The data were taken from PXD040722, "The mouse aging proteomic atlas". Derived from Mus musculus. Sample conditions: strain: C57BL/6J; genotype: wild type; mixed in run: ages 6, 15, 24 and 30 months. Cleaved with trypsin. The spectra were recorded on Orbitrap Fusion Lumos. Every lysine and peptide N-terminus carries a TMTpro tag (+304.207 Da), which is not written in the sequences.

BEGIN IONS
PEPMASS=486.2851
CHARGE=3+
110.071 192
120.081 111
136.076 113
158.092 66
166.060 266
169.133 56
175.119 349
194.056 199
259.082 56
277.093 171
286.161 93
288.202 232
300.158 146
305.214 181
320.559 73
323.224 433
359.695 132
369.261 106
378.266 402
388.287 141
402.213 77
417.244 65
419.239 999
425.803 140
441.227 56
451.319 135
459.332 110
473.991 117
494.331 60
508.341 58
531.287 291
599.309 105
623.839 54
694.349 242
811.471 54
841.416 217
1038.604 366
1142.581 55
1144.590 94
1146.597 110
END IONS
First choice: KGEDPFR (fair, 75%)
Precursor neutral mass: 1455.833 Da
Annotated peaks: 120.08 (immonium F), 158.09 (y1-NH3), 175.12 (y1), 305.21 (tag ion), 369.26 (b1 2+), 402.21 (y3-NH3), 419.24 (y3), 1038.60 (b4)